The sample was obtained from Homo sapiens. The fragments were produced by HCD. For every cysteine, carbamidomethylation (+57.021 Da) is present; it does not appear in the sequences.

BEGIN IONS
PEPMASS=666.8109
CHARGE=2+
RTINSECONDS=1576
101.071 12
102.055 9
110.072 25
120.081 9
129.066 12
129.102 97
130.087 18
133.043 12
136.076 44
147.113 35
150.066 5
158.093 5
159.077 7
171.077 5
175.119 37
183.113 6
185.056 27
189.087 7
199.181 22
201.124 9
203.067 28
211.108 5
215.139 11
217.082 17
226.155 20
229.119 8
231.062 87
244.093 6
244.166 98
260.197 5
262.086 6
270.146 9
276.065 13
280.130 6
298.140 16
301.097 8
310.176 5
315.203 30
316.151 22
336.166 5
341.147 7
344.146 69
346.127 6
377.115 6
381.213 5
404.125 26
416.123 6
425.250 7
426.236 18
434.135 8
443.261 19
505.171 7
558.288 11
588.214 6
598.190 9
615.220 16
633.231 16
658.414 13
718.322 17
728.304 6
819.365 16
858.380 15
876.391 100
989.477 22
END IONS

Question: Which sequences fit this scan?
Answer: DDLLGTCDQAPK [99%]

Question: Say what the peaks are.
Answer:
ion	m/z
imm(Q)	101.071
y1-18	129.102
y1-17	130.087
imm(C(cam))	133.043
y1	147.113
int. GT	159.077
int. DL-28	201.124
a2	203.067
y2-18	226.155
int. DL	229.119
b2	231.062
int. DQ	244.093
y2	244.166
int. TC	262.086
int. CD	276.065
y3	315.203
a3	316.151
b3	344.146
int. TCD	377.115
int. CDQ	404.125
y4-18	425.250
y4-17	426.236
int. GTCD	434.135
y4	443.261
int. TCDQ	505.171
y5	558.288
y6	718.322
y7	819.365
y8-18	858.380
y8	876.391
y9	989.477

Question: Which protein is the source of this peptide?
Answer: Perforin-1 (PRF1, P14222), residues 491 to 502.